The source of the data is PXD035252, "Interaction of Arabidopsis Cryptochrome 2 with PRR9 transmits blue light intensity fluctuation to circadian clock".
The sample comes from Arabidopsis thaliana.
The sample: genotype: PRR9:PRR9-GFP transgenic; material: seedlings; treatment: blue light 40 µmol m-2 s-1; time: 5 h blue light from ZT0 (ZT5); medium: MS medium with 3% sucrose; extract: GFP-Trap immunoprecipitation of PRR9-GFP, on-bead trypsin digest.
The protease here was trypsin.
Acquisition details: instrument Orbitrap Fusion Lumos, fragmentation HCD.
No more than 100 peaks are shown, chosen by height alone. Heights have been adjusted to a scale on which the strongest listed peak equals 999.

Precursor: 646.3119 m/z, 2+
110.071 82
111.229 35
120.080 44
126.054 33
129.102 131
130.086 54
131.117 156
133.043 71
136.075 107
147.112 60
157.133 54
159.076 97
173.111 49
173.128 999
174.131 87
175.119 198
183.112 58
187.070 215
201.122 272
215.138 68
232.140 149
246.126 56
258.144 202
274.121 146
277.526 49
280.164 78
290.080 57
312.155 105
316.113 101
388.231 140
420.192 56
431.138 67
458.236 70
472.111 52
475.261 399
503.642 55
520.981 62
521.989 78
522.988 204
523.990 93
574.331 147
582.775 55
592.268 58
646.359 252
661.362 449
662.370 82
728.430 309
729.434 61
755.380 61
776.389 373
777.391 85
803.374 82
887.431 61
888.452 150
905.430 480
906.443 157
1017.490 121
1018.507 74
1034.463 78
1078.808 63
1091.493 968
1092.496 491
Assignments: GE-CO internal at 159.076 | a2 at 173.128 | a2 iso1 at 174.131 | y1 at 175.119 | b2-H2O at 183.112 | GE internal at 187.070 | b2 at 201.122 | y2 at 232.140 | b3 at 258.144 | GEE internal at 316.113 | y4 at 388.231 | GEED internal at 431.138 | y5-NH3 at 458.236 | y5 at 475.261 | y6 at 574.331 | y7 at 661.362 | y7 iso1 at 662.370 | y8 at 776.389 | y8 iso1 at 777.391 | y9 at 905.430 | y10 at 1034.463 | y11 at 1091.493 | y11 iso1 at 1092.496
Sequences that fit:
1. SLGEEDSVSGVGR 99%
Chemical formula: C51H86N16O23; Monoisotopic mass: 1290.6052 Da; Share of listed intensity explained: 64%; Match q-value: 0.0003